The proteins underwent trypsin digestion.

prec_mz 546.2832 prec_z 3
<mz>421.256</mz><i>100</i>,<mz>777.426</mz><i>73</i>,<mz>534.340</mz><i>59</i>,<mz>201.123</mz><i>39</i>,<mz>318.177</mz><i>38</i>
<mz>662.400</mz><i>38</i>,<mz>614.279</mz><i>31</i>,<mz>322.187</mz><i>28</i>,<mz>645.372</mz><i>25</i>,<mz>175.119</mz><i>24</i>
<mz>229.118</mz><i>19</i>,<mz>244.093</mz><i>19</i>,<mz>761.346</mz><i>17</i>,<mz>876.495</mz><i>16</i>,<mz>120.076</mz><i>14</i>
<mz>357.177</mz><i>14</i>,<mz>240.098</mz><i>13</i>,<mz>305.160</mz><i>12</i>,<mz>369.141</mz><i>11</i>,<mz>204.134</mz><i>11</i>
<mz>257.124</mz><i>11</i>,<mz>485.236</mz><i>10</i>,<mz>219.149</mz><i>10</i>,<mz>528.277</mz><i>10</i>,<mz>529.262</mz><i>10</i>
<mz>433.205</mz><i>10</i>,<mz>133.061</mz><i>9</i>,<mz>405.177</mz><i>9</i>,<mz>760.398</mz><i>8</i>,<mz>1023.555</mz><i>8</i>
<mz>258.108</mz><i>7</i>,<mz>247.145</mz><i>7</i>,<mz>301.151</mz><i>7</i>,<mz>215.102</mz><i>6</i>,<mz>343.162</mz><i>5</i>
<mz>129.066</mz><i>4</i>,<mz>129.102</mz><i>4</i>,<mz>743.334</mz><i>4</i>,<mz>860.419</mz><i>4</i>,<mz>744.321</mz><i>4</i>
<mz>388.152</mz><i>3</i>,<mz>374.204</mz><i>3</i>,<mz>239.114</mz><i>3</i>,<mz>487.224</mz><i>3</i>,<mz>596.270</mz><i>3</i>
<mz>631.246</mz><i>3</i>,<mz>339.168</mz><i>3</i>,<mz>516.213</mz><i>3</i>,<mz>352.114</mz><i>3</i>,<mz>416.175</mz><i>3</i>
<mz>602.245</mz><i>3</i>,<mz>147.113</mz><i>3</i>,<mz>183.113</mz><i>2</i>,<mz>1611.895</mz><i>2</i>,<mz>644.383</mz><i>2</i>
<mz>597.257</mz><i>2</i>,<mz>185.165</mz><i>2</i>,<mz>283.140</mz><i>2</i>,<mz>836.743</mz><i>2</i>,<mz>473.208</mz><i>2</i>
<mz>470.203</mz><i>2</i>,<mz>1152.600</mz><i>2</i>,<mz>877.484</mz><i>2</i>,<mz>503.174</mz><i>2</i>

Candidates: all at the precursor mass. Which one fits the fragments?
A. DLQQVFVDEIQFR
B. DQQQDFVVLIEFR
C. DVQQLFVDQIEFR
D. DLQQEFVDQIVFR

D
Matches (b and y ions) = 6 for A, 3 for B, 4 for C and 15 for D.

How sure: firm, 99%
Annotated peaks:
| m/z | ion |
|---|---|
| 175.119 | y1 |
| 201.123 | a2 |
| 215.102 | int. VD |
| 219.149 | int. FV-CO |
| 229.118 | b2 |
| 240.098 | int. QE-H2O |
| 244.093 | int. DQ |
| 247.145 | int. FV |
| 257.124 | int. QQ |
| 258.108 | int. QE |
| 305.160 | y2-NH3 |
| 322.187 | y2 |
| 339.168 | b3-H2O |
| 343.162 | int. VDQ |
| 357.177 | b3 |
| 405.177 | int. QEF |
| 421.256 | y3 |
| 485.236 | b4 |
| 534.340 | y4 |
| 596.270 | b5-H2O |
| 597.257 | b5-NH3 |
| 614.279 | b5 |
| 645.372 | y5-NH3 |
| 662.400 | y5 |
| 743.334 | b6-H2O |
| 744.321 | b6-NH3 |
| 760.398 | y6-NH3 |
| 761.346 | b6 |
| 777.426 | y6 |
| 860.419 | b7 |
| 876.495 | y7 |
| 1023.555 | y8 |
| 1152.600 | y9 |